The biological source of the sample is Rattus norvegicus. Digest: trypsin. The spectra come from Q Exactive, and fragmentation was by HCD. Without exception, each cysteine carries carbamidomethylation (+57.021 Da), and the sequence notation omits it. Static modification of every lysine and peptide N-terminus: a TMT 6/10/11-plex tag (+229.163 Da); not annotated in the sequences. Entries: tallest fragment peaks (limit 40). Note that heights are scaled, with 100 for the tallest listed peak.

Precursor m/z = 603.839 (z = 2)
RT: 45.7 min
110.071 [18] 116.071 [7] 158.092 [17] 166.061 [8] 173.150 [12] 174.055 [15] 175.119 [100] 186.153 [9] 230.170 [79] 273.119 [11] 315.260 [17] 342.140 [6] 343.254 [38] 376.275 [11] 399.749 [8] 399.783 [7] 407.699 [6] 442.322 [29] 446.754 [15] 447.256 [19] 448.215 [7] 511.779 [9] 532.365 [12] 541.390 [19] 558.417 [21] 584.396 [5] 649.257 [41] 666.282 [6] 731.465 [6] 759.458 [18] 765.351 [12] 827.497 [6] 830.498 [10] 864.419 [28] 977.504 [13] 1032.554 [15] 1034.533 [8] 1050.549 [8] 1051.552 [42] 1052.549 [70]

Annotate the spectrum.
175.119: y1; 448.215: y4; 666.282: y5; 765.351: y6; 864.419: y7; 343.254: b1; 442.322: b2; 541.390: b3; 759.458: b4; 830.498: b5; 1032.554: b7; 158.092: y1-NH3; 273.119: y2-NH3; 649.257: y5-NH3; 315.260: a1; 731.465: a4; 230.170: intact tag

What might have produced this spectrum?
LVVW[Dioxidation]ASDR
Reliability: good, 90%

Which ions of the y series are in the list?
y1, y4, y5, y6 and y7.